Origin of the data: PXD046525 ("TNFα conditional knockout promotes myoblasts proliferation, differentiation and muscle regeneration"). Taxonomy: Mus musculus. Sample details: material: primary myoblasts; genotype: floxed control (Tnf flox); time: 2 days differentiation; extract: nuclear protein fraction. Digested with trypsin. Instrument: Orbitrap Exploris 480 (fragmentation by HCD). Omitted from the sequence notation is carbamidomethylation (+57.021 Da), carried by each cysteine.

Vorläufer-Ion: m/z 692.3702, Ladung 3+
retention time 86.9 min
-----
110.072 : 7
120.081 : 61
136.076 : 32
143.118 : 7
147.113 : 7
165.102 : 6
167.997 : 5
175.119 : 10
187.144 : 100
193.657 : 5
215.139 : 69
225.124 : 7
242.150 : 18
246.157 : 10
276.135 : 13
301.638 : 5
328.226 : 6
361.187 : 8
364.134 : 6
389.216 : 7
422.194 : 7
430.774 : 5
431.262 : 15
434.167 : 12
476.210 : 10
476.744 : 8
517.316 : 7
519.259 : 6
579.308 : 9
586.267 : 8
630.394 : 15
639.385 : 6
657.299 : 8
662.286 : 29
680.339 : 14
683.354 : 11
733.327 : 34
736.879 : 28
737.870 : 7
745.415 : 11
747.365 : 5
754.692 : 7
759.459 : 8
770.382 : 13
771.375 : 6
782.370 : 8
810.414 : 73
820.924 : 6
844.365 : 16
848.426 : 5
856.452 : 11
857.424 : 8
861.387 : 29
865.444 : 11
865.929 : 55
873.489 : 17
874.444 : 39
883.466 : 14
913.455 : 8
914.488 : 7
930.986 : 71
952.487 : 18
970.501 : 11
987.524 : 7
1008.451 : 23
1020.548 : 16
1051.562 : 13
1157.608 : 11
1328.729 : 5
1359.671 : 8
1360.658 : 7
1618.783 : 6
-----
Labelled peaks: imm. H at 110.072, imm. F at 120.081, y1 at 175.119, a2 at 187.144, b2 at 215.139, int(LQ) at 242.150, int(QF) at 276.135, b3 at 328.226, int(LQF) at 389.216, y4 at 517.316, y9²⁺ at 579.308, y5 at 630.394, y11²⁺ at 680.339, y12²⁺ at 736.879, y6 at 745.415, y13²⁺ at 810.414, y7-NH3 at 856.452, y14-H2O²⁺ at 865.444, y14-NH3²⁺ at 865.929, y7 at 873.489, y14²⁺ at 874.444, y15²⁺ at 930.986, y16²⁺ at 987.524, y8 at 1020.548, y9 at 1157.608, y11 at 1359.671
Shortlist:
* TLLQFLSDHFQDIQTLR (high, 99%)
Modifications: none; Formula: C94H147N25O28; Explained intensity: 59%; Protein: Distal membrane-arm assembly complex protein 2 (Dmac2, Q9D7K5); Location: 40-56; Neutral mass: 2074.089 Da; Order taken from the database: S7-D8, Q14-L16
Probable second peptide in the scan: FSDHVALLSVFQAWDDAR [z=3] - y2 at 246.157, y4 at 476.210, b5 at 586.267, b6 at 657.299, y5 at 662.286, y6 at 733.327, b7 at 770.382, y7 at 861.387, b8 at 883.466, b9 at 970.501, y8 at 1008.451